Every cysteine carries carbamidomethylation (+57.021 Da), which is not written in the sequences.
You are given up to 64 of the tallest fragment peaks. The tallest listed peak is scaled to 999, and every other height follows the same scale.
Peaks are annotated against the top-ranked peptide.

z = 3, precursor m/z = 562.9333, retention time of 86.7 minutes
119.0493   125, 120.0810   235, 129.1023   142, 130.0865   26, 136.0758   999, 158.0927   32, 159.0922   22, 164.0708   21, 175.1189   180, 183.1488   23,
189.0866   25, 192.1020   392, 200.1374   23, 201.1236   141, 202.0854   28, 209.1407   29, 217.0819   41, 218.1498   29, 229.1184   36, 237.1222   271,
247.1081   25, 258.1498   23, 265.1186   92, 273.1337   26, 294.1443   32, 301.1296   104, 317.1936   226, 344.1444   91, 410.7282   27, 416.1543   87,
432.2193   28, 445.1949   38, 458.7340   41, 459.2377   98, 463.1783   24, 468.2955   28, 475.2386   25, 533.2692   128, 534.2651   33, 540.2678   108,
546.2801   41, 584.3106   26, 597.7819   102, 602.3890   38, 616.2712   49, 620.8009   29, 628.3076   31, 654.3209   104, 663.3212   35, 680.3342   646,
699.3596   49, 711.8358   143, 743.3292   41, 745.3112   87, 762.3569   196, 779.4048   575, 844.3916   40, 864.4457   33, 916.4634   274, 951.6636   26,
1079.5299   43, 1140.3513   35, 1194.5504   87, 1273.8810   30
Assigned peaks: y1 (175.1189), y3 (317.1936), y4 (432.2193), y5 (533.2692), y6 (680.3342), y7 (779.4048), y8 (916.4634), y8++ (458.7340), y9 (1079.5299), y9++ (540.2678), y10 (1194.5504), y10++ (597.7819), y11++ (654.3209), y12++ (711.8358), y13++ (762.3569), b2 (265.1186), y1-NH3 (158.0927), b2-H2O (247.1081), a2 (237.1222), int(TD-CO) (189.0866), int(DI-CO) (201.1236), int(TD) (217.0819), int(DI) (229.1184), int(YH-CO) (273.1337), int(YH) (301.1296), int(DID) (344.1444), int(DYH) (416.1543), int(TDID) (445.1949), immonium F (120.0810), immonium Y (136.0758)
Assignment: YTDIDYHVFTDAAR - 99%
Mods: none
Calculated mass: 1685.7686 Da
Error: +5.6 ppm
Matched intensity: 75%
Neutral mass: 1685.778 Da
Order not fixed by the main ion series: none

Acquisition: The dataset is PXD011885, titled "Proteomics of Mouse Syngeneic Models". Organism of origin: Mus musculus. Protein digestion was performed with trypsin. Fragmentation: HCD; instrument: Q Exactive.